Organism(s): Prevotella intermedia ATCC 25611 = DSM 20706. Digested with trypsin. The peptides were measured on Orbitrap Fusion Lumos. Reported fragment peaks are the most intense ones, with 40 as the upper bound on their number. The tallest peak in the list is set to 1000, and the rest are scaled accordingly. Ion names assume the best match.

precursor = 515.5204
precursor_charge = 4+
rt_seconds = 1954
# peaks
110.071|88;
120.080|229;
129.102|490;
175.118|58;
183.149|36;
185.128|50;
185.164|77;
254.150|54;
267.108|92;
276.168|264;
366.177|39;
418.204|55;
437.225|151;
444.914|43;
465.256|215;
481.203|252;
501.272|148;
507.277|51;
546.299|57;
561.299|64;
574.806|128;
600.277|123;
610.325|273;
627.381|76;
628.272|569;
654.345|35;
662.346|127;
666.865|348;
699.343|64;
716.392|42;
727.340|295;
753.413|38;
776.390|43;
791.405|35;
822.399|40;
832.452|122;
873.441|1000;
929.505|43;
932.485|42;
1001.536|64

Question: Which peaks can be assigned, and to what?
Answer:
175.12 y(1)
418.20 y(3)
546.30 y(4)
776.39 y(6)
873.44 y(7)
437.23 y(7)++
1001.54 y(8)
501.27 y(8)++
574.81 y(9)++
610.33 y(10)++
666.87 y(11)++
444.91 y(11)+++
267.11 b(2)
366.18 b(3)
481.20 b(4)
628.27 b(5)
727.34 b(6)
600.28 a(5)
699.34 a(6)
185.13 LA internal
110.07 imm. H
120.08 imm. F

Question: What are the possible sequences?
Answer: HEVDFVLAFKPTEKNER
Confidence: 99%
Probably mixed in: VPGITGIDTR, charge 2, m/z 514.79; its peaks: b(3) 254.15, y(2) 276.17, y(5) 561.30, y(6) 662.35, b(8) 753.41, y(8) 832.45, y(9) 929.51